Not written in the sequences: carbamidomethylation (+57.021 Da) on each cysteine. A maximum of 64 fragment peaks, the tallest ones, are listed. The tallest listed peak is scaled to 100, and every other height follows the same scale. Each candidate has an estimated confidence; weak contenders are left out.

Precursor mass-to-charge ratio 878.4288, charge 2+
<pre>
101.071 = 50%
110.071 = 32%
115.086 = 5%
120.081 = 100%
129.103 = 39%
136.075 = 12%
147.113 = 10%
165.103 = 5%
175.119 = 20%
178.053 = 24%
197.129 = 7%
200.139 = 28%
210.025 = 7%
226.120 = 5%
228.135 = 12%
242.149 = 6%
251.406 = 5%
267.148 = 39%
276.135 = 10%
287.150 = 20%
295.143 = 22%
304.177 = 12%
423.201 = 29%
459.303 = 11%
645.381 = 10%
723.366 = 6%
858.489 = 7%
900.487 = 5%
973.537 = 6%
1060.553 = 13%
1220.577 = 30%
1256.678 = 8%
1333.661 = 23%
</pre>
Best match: FFQLCSDNVWGVRK
Probability: 90%
Mods: only the fixed ones
Theoretical neutral mass: 1754.8563 Da
Share of listed intensity explained: 64%
Protein match: Serine/threonine-protein phosphatase 4 regulatory subunit 1 (PPP4R1, Q8TF05)
Taxon: Homo sapiens
Observed mass: 1754.843 Da
Stretches of unproven order: S6-D7, N8-V9, G11-R13
Annotation:
<pre>
101.071 = 50% imm Q
110.071 = 32% ?
115.086 = 5% ?
120.081 = 100% imm F
129.103 = 39% y1-H2O
136.075 = 12% ?
147.113 = 10% y1
165.103 = 5% ?
175.119 = 20% ?
178.053 = 24% ?
197.129 = 7% ?
200.139 = 28% ?
210.025 = 7% ?
226.120 = 5% ?
228.135 = 12% ?
242.149 = 6% int. QL
251.406 = 5% ?
267.148 = 39% a2
276.135 = 10% int. FQ
287.150 = 20% ?
295.143 = 22% b2
304.177 = 12% ?
423.201 = 29% b3
459.303 = 11% y4
645.381 = 10% y5
723.366 = 6% ?
858.489 = 7% y7
900.487 = 5% ?
973.537 = 6% ?
1060.553 = 13% y9
1220.577 = 30% y10
1256.678 = 8% ?
1333.661 = 23% y11
</pre>

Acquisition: The biological source of the sample is Homo sapiens. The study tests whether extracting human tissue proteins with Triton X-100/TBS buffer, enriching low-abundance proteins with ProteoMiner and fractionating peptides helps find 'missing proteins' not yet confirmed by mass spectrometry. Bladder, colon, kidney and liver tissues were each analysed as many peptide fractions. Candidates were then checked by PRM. Enzyme used for proteolysis: trypsin. Which fragmentation method? HCD.